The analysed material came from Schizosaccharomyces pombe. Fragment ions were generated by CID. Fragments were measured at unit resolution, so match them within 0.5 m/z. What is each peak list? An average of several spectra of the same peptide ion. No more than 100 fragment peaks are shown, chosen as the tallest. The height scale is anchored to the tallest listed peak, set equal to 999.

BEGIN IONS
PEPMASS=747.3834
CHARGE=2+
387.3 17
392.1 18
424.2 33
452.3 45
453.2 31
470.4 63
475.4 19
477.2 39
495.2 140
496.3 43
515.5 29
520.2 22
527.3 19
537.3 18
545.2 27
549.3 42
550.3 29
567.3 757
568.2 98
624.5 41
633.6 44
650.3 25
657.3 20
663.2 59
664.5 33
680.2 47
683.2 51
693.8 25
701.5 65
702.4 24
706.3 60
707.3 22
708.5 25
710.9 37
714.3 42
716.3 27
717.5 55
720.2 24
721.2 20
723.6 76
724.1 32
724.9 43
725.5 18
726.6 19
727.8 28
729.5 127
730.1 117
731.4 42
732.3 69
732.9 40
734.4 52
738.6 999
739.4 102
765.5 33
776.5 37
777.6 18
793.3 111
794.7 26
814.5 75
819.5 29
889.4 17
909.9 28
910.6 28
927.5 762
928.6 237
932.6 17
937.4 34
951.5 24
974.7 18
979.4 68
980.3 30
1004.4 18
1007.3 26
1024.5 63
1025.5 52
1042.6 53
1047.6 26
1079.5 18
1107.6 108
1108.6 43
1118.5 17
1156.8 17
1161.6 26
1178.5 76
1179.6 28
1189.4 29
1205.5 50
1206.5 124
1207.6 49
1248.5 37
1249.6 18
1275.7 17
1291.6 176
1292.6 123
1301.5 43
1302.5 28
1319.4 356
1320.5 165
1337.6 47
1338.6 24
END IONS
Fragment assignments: 452.3 is y(3)+ +YNR, 567.3 is y(4)+ +D, 680.2 is y(5)+ +L, 793.3 is y(6)+ +L, 979.4 is y(8)+ +EG, 814.5 is b(9)+, 927.5 is b(10)+ +L, 1042.6 is b(11)+ +D, 1205.5 is b(12)+ +Y, 1319.4 is b(13)+ +N, 549.3 is y(4)-H2O+, 1161.6 is y(10)-H2O+, 1024.5 is b(11)-H2O+, 1291.6 is a(13)+, 738.6 is precursor-H2O++, 568.2 is y(4)+ isotope, 928.6 is b(10)+ isotope, 980.3 is y(8)+ isotope, 1025.5 is b(11)-H2O+ isotope, 1320.5 is b(13)+ isotope
Best hit: SAVGSIEGLLDYNR
Posterior probability: 0.99
Runners-up: none close
Modified residues: none | Molecular formula: C64H104N18O23 | Explained intensity: 57% | Backbone bonds with an ion: 7 of 13 | Source protein: Probable mitochondrial-processing peptidase subunit beta (qcr1, Q9P7X1) | Location: 434-447